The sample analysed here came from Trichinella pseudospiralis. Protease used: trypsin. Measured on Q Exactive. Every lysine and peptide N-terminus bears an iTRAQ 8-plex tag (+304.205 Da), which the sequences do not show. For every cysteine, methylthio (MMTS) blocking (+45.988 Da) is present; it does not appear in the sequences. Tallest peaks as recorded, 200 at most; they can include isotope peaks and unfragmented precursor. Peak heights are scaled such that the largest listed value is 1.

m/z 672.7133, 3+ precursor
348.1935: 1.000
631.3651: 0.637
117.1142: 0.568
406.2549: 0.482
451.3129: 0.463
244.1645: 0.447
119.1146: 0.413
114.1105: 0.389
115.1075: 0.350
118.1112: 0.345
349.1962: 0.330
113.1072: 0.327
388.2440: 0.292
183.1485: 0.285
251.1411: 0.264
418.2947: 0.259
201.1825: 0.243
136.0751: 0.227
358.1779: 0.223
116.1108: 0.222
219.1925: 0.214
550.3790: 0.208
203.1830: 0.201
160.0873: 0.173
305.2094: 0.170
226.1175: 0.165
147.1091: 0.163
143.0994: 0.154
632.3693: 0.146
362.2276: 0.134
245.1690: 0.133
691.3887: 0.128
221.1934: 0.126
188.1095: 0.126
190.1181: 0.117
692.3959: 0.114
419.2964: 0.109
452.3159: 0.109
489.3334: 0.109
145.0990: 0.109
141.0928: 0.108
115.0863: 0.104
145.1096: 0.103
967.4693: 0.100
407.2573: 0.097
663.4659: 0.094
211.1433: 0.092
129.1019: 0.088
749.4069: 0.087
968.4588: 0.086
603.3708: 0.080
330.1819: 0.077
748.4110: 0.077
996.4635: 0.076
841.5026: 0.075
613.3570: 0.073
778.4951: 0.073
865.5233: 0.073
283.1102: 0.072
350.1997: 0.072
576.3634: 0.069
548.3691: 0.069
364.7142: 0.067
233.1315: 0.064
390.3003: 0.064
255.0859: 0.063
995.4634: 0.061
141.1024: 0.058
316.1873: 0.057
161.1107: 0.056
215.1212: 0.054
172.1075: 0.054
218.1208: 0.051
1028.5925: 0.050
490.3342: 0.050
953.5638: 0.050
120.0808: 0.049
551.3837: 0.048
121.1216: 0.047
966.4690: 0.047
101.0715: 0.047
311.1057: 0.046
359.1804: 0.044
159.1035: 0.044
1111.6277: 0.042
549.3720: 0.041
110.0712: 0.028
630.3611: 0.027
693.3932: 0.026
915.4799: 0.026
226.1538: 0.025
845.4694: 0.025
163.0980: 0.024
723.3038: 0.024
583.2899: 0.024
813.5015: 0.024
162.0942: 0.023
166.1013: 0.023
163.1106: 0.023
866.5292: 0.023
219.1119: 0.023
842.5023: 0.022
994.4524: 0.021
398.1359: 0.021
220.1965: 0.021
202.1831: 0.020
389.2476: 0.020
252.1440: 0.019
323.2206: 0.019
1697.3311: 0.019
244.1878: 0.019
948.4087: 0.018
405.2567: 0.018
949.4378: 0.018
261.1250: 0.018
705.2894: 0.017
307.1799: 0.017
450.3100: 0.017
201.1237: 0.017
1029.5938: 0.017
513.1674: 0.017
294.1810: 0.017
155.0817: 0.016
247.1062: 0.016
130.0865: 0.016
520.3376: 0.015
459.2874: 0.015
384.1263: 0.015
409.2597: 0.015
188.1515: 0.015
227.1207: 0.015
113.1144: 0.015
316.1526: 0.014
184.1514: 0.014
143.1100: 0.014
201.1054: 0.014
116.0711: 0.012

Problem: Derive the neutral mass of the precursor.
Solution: Taking the proton mass 1.00728 off the m/z and then multiplying by 3 gives 2015.118 Da.

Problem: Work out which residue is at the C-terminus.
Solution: Lysine [K].

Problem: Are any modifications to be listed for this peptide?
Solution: Yes, oxidation on M6.

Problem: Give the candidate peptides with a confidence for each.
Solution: TPQPIM[Oxidation]YSDLVK
How sure: near certain

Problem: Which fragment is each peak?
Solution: 101.07 Q immonium | 113.11 reporter ion | 113.11 reporter ion | 114.11 reporter ion | 115.11 reporter ion | 116.11 reporter ion | 117.11 reporter ion | 118.11 reporter ion | 119.11 reporter ion | 121.12 reporter ion | 136.08 Y immonium | 305.21 tag ion | 358.18 internal-PIM[Oxidation] | 359.18 internal-PIM[Oxidation] isotope | 398.14 internal-M[Oxidation]YS | 406.25 b1 | 407.26 b1 isotope | 451.31 y1 | 452.32 y1 isotope | 550.38 y2 | 551.38 y2 isotope | 583.29 internal-PQPIM[Oxidation] | 603.37 a3 | 613.36 b3-18 | 631.37 b3 | 632.37 b3 isotope | 663.47 y3 | 748.41 y10-18(2+) | 778.50 y4 | 841.50 b5 | 842.50 b5 isotope | 865.52 y5 | 866.53 y5 isotope | 1028.59 y6 | 1029.59 y6 isotope | 1111.63 y7-64

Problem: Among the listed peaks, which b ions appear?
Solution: b1, b3 and b5.

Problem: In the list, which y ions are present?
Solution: y1, y2, y3, y4, y5 and y6.

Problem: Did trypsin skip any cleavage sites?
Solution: There are none.